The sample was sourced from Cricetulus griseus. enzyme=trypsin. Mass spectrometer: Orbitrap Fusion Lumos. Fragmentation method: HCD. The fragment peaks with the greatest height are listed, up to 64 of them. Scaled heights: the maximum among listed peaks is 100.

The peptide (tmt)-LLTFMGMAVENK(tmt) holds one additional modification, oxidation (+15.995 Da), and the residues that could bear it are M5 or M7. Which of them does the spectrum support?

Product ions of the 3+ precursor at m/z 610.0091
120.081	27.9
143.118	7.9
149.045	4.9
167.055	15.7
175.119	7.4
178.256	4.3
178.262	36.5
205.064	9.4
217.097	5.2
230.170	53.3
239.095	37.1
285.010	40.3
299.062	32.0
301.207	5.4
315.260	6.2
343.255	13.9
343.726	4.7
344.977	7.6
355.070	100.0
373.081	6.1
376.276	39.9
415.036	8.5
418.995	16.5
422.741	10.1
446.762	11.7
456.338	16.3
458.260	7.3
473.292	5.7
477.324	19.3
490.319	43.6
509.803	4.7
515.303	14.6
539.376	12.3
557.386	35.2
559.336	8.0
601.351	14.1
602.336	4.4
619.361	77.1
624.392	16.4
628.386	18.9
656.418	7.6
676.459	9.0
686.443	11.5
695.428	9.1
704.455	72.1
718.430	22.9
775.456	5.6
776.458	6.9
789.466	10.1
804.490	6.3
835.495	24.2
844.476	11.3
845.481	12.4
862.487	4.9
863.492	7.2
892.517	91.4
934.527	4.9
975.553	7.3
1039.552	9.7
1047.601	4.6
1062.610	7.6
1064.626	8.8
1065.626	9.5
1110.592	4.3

Ion(s) b5 at 835.495 and b6 at 892.517: match for M7, no match for M5. So it is M7: (tmt)-LLTFMGM(ox)AVENK(tmt).

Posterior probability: 0.99
Matched peaks: imm(F) at 120.08; GM(ox) internal at 205.06; tag ion at 230.17; a1 at 315.26; b1 at 343.26; y1 at 376.28; b2 at 456.34; y2-NH3 at 473.29; y2 at 490.32; b3-H2O at 539.38; b3 at 557.39; y3-H2O at 601.35; y3-NH3 at 602.34; y3 at 619.36; a4 at 676.46; b4-H2O at 686.44; b4 at 704.46; y4 at 718.43; y5 at 789.47; b5 at 835.50; b6 at 892.52; b7-CH4SO at 975.55; b7 at 1039.55; b8 at 1110.59